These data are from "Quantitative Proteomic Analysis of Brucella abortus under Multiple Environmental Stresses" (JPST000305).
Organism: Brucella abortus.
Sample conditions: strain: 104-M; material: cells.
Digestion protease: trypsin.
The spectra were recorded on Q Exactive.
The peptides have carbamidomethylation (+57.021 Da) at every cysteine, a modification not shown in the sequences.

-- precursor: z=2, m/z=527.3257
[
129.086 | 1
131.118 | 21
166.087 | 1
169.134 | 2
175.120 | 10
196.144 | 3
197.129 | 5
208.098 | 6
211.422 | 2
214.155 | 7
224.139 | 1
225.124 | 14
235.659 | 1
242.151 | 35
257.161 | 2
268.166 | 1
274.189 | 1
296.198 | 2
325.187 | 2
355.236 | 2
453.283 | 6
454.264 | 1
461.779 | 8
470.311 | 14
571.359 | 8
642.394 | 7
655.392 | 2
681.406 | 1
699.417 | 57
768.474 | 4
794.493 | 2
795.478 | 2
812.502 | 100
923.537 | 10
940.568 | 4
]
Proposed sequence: IQLGATPVVR
Est. probability: 99%
Runners-up: nothing close
Chemical formula: C47H84N14O13; Monoisotopic mass: 1052.6342 Da; Mass error: +2.5 ppm; Explained intensity: 86%; Cleavages seen: 8 of 9; Precursor neutral mass: 1052.637 Da
Matched peaks: 169.134 internal PV-CO, 175.120 y1, 197.129 internal PV, 214.155 a2, 224.139 b2-H2O, 225.124 b2-NH3, 242.151 b2, 257.161 y2-NH3, 274.189 y2, 296.198 internal PVV, 355.236 b3, 453.283 y4-NH3, 461.779 y9-H2O(2+), 470.311 y4, 571.359 y5, 642.394 y6, 699.417 y7, 794.493 y8-H2O, 795.478 y8-NH3, 812.502 y8, 923.537 y9-NH3, 940.568 y9